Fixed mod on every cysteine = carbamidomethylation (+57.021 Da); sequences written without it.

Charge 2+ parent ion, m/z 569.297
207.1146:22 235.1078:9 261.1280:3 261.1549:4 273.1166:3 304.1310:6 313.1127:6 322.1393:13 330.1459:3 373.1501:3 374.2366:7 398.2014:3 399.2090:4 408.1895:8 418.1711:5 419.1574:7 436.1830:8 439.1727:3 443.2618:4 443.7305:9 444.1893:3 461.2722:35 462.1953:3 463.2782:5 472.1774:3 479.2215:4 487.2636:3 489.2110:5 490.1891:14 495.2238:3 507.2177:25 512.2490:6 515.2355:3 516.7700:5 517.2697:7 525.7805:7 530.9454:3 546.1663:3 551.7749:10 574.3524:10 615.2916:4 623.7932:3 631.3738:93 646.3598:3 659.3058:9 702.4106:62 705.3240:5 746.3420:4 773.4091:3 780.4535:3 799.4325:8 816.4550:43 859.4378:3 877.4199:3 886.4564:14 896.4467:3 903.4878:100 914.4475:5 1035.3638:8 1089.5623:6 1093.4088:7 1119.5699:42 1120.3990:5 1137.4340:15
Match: SFSNAGLSIGGK
Confidence: firm
Modifications: none; Formula: C49H80N14O17; Bond coverage: 9 of 11; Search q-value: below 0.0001; Species: Akkermansia muciniphila; Measured neutral mass: 1136.579 Da
Labelled peaks: 207.1146 -> a2 | 235.1078 -> b2 | 261.1549 -> y3 | 273.1166 -> int(SNA) | 304.1310 -> b3-H2O | 322.1393 -> b3 | 374.2366 -> y4 | 408.1895 -> a4 | 418.1711 -> b4-H2O | 419.1574 -> b4-NH3 | 436.1830 -> b4 | 443.2618 -> y5-H2O | 443.7305 -> y10-NH3(2+) | 461.2722 -> y5 | 479.2215 -> a5 | 489.2110 -> b5-H2O | 490.1891 -> b5-NH3 | 507.2177 -> b5 | 516.7700 -> y11-H2O(2+) | 517.2697 -> y11-NH3(2+) | 525.7805 -> y11(2+) | 574.3524 -> y6 | 631.3738 -> y7 | 659.3058 -> b7-H2O | 702.4106 -> y8 | 746.3420 -> b8-H2O | 799.4325 -> y9-NH3 | 816.4550 -> y9 | 859.4378 -> b9-H2O | 886.4564 -> y10-NH3 | 903.4878 -> y10

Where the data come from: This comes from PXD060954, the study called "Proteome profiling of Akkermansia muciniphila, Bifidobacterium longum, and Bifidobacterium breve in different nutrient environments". Biological source: Akkermansia muciniphila ATCC BAA-835. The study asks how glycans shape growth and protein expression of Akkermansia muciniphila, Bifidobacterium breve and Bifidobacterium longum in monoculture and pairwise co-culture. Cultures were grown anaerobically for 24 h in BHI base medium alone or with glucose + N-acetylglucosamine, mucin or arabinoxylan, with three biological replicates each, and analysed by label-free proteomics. The sample: strain: ATCC BAA-835; treatment: monoculture; medium: BHI base medium; material: cell pellet; time: 24 h. Enzyme: trypsin. Measurements were performed with timsTOF Pro as the instrument.